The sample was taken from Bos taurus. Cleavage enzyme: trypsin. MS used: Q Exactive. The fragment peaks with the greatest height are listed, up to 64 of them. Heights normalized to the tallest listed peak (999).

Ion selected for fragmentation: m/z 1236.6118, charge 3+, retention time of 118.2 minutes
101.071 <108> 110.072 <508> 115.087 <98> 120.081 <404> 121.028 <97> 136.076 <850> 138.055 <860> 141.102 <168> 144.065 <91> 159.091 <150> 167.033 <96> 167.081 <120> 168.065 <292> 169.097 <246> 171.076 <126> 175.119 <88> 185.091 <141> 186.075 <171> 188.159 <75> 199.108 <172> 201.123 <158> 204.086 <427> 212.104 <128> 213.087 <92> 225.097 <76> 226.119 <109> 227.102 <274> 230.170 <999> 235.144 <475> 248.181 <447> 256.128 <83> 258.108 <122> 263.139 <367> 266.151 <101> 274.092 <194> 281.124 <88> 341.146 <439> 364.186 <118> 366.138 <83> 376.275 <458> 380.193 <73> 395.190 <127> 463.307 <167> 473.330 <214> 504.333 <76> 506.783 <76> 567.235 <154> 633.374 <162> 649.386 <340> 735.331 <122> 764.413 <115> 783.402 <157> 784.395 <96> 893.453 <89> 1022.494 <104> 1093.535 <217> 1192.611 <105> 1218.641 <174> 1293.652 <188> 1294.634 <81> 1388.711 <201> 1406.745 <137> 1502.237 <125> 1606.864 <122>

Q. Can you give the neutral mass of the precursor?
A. From (m/z − 1.00728) × 3 we get 3706.814 Da.

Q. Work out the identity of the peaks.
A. 230.170 [cleaved tag], 136.076 [imm. Y], 110.072 [imm. H], 235.144 [a2], 376.275 [y1], 341.146 [PQD internal], 120.081 [imm. F], 263.139 [b2], 649.386 [y3], 1093.535 [y7], 1388.711 [y22++], 1293.652 [y9], 1218.641 [y19++], 463.307 [y2], 159.091 [imm. W], 1406.745 [y10], 395.190 [PAPE internal], 1606.864 [y12], 364.186 [b3], 764.413 [y4], 101.071 [imm. Q], 1192.611 [y8], 1022.494 [y6], 266.151 [PAP internal], 893.453 [y5], 256.128 [SPA internal]

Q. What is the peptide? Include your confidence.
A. YVTSSPAPEPQDPSVYFVHSILTVAEEDWSK(tmt), 0.99

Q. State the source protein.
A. Ig-like domain-containing protein (G5E5T5), residues 432 to 462 (not unique: other genes encoding it, 3).

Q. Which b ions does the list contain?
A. b2 and b3.